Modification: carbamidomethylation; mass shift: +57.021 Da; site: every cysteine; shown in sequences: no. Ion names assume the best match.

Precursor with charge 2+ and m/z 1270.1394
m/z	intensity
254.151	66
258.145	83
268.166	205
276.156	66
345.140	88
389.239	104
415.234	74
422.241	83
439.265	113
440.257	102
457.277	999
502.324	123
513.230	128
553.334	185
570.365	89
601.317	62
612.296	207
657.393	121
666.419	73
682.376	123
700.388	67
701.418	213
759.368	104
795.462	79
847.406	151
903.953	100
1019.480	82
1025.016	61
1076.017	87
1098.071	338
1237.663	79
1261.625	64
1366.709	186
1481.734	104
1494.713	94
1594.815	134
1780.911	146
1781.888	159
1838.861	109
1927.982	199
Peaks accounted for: 276.156 -> y2, 389.239 -> y3, 502.324 -> y4, 701.418 -> y6, 1237.663 -> y11, 1366.709 -> y12, 1481.734 -> y13, 1594.815 -> y14, 1780.911 -> y15, 1927.982 -> y16, 1098.071 -> y19²⁺, 345.140 -> b4, 513.230 -> b6, 612.296 -> b7, 759.368 -> b8, 1838.861 -> b17, 1019.480 -> b19²⁺, 1076.017 -> b20²⁺, 258.145 -> y2-H2O, 1261.625 -> p-NH3²⁺, 268.166 -> internal PAV, 415.234 -> internal PAVF, 601.317 -> internal PAVFW
First choice: ATGDPAVFWLDEGRAHDAQLIEK [99%]
Elemental formula: C113H171N31O36
Monoisotopic mass: 2538.2503 Da
Matched intensity: 53%

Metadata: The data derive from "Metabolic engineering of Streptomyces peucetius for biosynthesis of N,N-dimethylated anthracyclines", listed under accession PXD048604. This one is from Streptomyces peucetius subsp. caesius. Protease: trypsin. Tandem mass spectra were obtained on Q Exactive HF by means of HCD fragmentation.